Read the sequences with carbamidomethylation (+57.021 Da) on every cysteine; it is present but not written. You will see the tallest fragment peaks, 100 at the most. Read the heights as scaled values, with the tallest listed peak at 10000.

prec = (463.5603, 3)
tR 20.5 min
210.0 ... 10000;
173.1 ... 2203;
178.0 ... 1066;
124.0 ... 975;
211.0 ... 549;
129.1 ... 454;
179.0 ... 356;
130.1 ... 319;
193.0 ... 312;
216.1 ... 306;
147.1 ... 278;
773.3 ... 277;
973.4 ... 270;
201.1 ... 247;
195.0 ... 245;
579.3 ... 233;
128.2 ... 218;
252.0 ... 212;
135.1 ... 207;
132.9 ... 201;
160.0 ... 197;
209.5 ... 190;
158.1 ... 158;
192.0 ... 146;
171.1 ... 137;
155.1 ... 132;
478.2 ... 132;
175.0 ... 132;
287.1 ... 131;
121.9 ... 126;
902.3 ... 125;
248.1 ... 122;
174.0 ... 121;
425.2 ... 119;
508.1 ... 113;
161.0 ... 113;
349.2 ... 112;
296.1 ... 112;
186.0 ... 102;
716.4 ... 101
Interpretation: TVTNAEGHTETTK
Probability: 0.99
Alternative assignments: n/a
Theoretical neutral mass: 1387.6579 Da
Bonds covered: 6 of 12
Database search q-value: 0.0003
Stretches of unproven order: T1-V2, T3-N4, A5-E6, T9-T12
Explained peaks: y1-18 (129.1), y1 (147.1), a2 (173.1), b2 (201.1), y5 (579.3), y6 (716.4), y7 (773.3), y9 (973.4)

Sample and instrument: enzyme=trypsin. Fragment ions were generated by HCD. Low-resolution MS/MS; allow 0.5 m/z on fragment masses.